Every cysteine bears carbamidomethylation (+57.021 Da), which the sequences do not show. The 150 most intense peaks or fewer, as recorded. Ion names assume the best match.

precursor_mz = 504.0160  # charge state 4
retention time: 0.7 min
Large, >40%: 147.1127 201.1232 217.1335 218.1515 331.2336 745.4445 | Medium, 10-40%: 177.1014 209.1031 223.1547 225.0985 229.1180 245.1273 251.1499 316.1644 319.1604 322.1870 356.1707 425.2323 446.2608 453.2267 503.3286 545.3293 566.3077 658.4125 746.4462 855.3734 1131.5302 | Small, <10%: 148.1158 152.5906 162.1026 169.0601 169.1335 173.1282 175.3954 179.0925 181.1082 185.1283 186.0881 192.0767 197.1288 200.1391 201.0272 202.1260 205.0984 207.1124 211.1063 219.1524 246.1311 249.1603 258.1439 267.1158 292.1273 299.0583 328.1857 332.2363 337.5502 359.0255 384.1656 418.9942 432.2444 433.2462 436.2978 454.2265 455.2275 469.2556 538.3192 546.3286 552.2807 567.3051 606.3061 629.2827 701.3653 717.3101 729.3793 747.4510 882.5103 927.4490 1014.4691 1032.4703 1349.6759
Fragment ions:
y1 147.1127
y7 745.4445
y3 331.2336
y2-NH3 201.1232
y2 218.1515
y5 545.3293
internal-PFAH 453.2267
internal-PFA 316.1644
internal-FAH 356.1707
internal-PFAHL 566.3077
y4 446.2608
y7 iso1 746.4462
y6 658.4125
internal-AHL 322.1870
y2-H2O 200.1391
internal-LVD 328.1857
a2 169.1335
y7 iso2 747.4510
y5 iso1 546.3286
internal-FAHL 469.2556
y8 882.5103
y16 3+ 606.3061
internal-PFAH iso1 454.2265
y3 iso1 332.2363
b2 197.1288
y2 iso1 219.1524
y1 iso1 148.1158
y2-NH3 iso1 202.1260
Sequences that fit: {"VPFAHLYDTSHSLVDLAK": "very high, 99%"}
Chemical formula: C93H141N23O27 | Calculated monoisotopic mass: 2012.0367 Da | Intensity explained: 53% | Backbone bonds with an ion: 9 of 17 | Precursor neutral mass: 2012.035 Da | Residues whose order the peaks leave open: V1-P2, F3-S10

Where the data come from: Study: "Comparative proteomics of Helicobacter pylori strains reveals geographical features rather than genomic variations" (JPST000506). Experimental condition: organism: Helicobacter pylori. Proteins were cut into peptides with trypsin.